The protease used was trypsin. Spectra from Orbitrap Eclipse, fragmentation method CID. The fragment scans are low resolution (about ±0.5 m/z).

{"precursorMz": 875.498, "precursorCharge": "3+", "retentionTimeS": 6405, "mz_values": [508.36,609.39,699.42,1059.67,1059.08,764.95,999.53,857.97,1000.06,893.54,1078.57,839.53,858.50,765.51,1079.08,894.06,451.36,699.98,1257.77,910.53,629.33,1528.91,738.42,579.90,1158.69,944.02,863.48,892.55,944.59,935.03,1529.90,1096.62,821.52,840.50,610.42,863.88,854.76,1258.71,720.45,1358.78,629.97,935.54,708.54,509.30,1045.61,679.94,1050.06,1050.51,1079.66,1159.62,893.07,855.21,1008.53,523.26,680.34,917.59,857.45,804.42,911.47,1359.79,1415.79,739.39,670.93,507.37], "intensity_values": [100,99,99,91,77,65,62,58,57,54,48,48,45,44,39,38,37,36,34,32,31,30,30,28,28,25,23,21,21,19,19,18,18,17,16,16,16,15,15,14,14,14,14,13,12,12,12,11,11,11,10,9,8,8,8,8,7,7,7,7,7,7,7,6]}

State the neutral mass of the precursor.
Evaluating 3 × (m/z − 1.00728) gives 2623.472 Da.

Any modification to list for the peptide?
Yes. Present: a TMTpro tag on the N-terminus and a TMTpro tag on K18.

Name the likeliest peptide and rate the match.
(+304.21)-LEEQLQIVTGLWATETGK(+304.21)
Reliability: near certain, 99%

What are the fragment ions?
508.36 -> y2; 609.39 -> y3; 699.42 -> b10-H2O²⁺; 1059.08 -> b16²⁺; 764.95 -> b11²⁺; 999.53 -> b15-H2O²⁺; 857.97 -> b12²⁺; 893.54 -> b13²⁺; 1078.57 -> b17-H2O²⁺ or y7-H2O; 839.53 -> y5; 451.36 -> y1; 1257.77 -> b8; 910.53 -> y6; 1528.91 -> b11; 738.42 -> y4; 579.90 -> b7²⁺; 1158.69 -> b7; 944.02 -> b14²⁺; 892.55 -> y6-H2O; 935.03 -> b14-H2O²⁺; 1529.90 -> b11 13C; 1096.62 -> y7; 821.52 -> y5-H2O; 840.50 -> y5 13C; 610.42 -> y3 13C; 854.76 -> y13²⁺; 1258.71 -> b8 13C; 720.45 -> y4-H2O; 1358.78 -> b9; 708.54 -> b10²⁺; 509.30 -> y2 13C; 1045.61 -> b6; 679.94 -> b9²⁺; 1050.06 -> b16-H2O²⁺; 1159.62 -> b7 13C; 1008.53 -> b15²⁺; 917.59 -> b5; 804.42 -> b4; 911.47 -> y6 13C; 1359.79 -> b9 13C; 1415.79 -> b10; 739.39 -> y4 13C; 670.93 -> b9-H2O²⁺